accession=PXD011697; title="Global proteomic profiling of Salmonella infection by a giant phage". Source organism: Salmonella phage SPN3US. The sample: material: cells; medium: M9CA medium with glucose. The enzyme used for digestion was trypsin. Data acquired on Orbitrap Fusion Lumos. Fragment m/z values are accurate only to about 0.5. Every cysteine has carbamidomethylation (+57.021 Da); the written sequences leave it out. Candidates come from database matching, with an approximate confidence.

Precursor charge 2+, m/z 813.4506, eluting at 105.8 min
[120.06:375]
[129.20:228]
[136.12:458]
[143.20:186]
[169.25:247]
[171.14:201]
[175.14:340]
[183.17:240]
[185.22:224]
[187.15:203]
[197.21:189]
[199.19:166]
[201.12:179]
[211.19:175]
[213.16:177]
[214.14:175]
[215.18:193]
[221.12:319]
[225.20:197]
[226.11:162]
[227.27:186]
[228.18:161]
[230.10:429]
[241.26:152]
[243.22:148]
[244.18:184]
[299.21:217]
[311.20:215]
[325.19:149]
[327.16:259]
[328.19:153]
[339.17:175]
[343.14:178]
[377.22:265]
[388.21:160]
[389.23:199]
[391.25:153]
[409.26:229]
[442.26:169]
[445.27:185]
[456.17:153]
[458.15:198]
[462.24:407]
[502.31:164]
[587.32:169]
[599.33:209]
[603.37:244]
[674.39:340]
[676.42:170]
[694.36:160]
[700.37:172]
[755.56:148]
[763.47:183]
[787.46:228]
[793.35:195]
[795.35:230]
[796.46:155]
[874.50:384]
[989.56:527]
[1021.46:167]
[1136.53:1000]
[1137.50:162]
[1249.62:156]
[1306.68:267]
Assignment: YGVGIFDSLATLTLR
P(correct): 0.99
Molecular formula: C75H120N18O22 | Calculated mass: 1624.8825 Da | Precursor error: +2.6 ppm | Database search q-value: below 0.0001
Assigned peaks:
| m/z | ion |
|---|---|
| 120.06 | F immonium |
| 175.14 | y1 |
| 221.12 | b2 |
| 377.22 | b4 |
| 389.23 | y3 |
| 462.24 | a5 |
| 502.31 | y4 |
| 603.37 | y5 |
| 674.39 | y6 |
| 787.46 | y7 |
| 874.50 | y8 |
| 989.56 | y9 |
| 1136.53 | y10 |
| 1137.50 | y10 M+1 |
| 1249.62 | y11 |
| 1306.68 | y12 |